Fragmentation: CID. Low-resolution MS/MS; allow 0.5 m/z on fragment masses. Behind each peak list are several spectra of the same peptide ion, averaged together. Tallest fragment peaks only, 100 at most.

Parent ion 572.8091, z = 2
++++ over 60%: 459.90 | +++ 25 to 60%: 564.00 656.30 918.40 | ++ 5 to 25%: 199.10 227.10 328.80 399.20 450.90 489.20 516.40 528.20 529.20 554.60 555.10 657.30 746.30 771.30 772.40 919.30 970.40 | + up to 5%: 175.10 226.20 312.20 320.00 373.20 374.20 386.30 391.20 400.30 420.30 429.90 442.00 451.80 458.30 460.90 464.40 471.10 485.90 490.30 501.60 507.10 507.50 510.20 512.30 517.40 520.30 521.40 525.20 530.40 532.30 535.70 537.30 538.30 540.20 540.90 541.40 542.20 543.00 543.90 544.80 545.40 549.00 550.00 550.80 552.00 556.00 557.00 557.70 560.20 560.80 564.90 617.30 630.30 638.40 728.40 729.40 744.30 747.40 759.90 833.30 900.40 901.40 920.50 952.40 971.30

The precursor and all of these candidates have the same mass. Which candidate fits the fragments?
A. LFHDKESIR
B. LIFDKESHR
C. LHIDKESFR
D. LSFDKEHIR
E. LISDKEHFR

(B)
Matched b and y fragment ions: 6 for A, 19 for B, 6 for C, 6 for D and 8 for E.

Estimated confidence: 99%
What each peak is: y7++ 459.90, prec-H2O++ 564.00, y7 918.40, y5 656.30, y4 528.20, y3 399.20, y6 771.30, y8++ 516.40, y7 isotope 919.30, y7-H2O++ 450.90, y5++ 328.80, b8 970.40, y5 isotope 657.30, b2 227.10, a2 199.10, b4 489.20, b6 746.30, y4 isotope 529.20, y6 isotope 772.40, y1 175.10, b8 isotope 971.30, y6++ 386.30, b6-H2O 728.40, y2 312.20, y3 isotope 400.30, y7-H2O 900.40, b6 isotope 747.40, b4 isotope 490.30